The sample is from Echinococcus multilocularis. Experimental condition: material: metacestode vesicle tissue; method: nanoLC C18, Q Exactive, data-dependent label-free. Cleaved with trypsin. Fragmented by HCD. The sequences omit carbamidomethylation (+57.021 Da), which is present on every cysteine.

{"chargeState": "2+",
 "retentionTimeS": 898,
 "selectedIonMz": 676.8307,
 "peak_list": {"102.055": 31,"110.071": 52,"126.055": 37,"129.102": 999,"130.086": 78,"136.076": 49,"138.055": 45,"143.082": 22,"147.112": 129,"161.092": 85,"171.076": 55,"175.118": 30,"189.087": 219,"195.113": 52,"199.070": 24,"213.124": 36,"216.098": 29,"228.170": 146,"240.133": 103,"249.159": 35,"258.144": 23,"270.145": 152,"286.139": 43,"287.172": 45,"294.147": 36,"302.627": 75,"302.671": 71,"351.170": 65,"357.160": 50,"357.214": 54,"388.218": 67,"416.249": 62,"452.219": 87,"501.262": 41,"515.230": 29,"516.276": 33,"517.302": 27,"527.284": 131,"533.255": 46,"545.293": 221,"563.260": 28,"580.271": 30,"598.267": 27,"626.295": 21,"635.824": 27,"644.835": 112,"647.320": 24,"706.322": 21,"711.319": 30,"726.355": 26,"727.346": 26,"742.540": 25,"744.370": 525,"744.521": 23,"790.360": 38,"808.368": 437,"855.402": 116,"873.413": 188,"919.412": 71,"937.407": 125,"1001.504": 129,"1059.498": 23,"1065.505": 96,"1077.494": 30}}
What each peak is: 147.112 (y_1 +K), 294.147 (y_2 +M[Oxidation]), 351.170 (y_3 +G), 452.219 (y_4 +T), 580.271 (y_5 +Q), 711.319 (y_6 +M), 808.368 (y_7 +P), 937.407 (y_8 +E), 1065.505 (y_9 +K), 533.255 (y_9 2+), 189.087 (b_2 +TS), 416.249 (b_4 +VK), 545.293 (b_5 +E), 1059.498 (b_10), 129.102 (y_1-H2O), 130.086 (y_1-NH3), 287.172 (y_3-CH4SO), 388.218 (y_4-CH4SO), 516.276 (y_5-CH4SO), 647.320 (y_6-CH4SO), 744.370 (y_7-CH4SO), 790.360 (y_7-H2O), 873.413 (y_8-CH4SO), 919.412 (y_8-H2O), 1001.504 (y_9-CH4SO), 171.076 (b_2-H2O), 270.145 (b_3-H2O), 527.284 (b_5-H2O), 161.092 (a_2), 644.835 (prec-CH4SO 2+), 357.160 (int. PMQ), 357.214 (int. VKE), 515.230 (int. PMQTG), 102.055 (imm E)
Ranking:
1. TSVKEPMQTGM[Oxidation]K | 0.99
Modifications: oxidation on M11
Molecular formula: C55H97N15O20S2
Precursor error: -0.5 ppm
Intensity explained: 77%
Bond coverage: 10 of 11
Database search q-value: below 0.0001
Source protein: ATP synthase subunit alpha (EmuJ_000720500, A0A068Y4E4)
Location: 176-187
Organism: Echinococcus multilocularis